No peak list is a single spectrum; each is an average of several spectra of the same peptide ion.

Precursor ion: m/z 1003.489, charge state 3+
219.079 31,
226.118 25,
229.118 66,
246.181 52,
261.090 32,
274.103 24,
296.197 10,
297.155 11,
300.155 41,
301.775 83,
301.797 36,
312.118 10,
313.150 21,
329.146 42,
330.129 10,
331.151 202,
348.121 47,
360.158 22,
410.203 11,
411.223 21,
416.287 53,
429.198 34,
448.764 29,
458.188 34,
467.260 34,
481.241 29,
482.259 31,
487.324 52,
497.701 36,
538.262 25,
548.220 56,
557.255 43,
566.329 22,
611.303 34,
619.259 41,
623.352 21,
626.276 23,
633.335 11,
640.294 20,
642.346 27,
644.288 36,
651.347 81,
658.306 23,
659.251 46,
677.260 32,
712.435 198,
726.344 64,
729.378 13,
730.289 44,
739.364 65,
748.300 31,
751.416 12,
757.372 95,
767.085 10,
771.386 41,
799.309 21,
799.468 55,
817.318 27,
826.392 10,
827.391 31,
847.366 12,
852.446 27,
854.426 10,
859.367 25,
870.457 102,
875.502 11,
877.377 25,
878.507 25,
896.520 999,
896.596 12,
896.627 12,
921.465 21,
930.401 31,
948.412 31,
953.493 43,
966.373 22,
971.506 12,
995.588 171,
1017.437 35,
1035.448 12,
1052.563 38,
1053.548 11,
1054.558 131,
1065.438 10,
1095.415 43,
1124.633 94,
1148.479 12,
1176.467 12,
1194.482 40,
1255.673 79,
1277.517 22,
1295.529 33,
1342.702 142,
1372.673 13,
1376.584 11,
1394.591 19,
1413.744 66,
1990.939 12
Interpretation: VEAEQSLITVEGDKAS[+79.9663]M[+15.9949]EVPSPQAGIVK (85%); else VEAEQSLIT[+79.9663]VEGDKASM[+15.9949]EVPSPQAGIVK (15%)
Localization is not certain.
PTMs: phosphorylation on S16 and oxidation on M17 | Elemental formula: C125H211N32O49PS | Monoisotopic mass: 3007.4461 Da | Share of listed intensity explained: 55% | Protein: Dihydrolipoyllysine-residue acetyltransferase component of pyruvate dehydrogenase complex (aceF, P06959) | Protein positions: 28-55 | Taxon: Escherichia coli | Order taken from the database: V1-E2, V10-M17, P22-Q23, G25-I26, V27-K28
Fragment ions, taking the likeliest candidate:
mz,ion
226.118,internal PQ
229.118,b2
246.181,y2
297.155,internal PQA
300.155,b3
312.118,internal EAE-H2O
313.150,internal SPQ
329.146,internal AEQ
330.129,internal EAE
410.203,internal PSPQ
416.287,y4
429.198,b4
448.764,y9^2
458.188,internal EAEQ
467.260,internal PQAGI
481.241,internal PSPQA
487.324,y5
538.262,internal PSPQAG
557.255,b5
566.329,internal PQAGIV
626.276,b6-H2O
644.288,b6
712.435,y7
729.378,a7
739.364,b7-H2O
757.372,b7
799.468,y8
852.446,b8-H2O
870.457,b8
878.507,y9-H2O
896.520,y9
953.493,b9-H2O
971.506,b9
995.588,y10
1052.563,b10-H2O
1053.548,b10-NH3
1124.633,y11

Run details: The sample was obtained from Escherichia coli. Fragmentation type: HCD.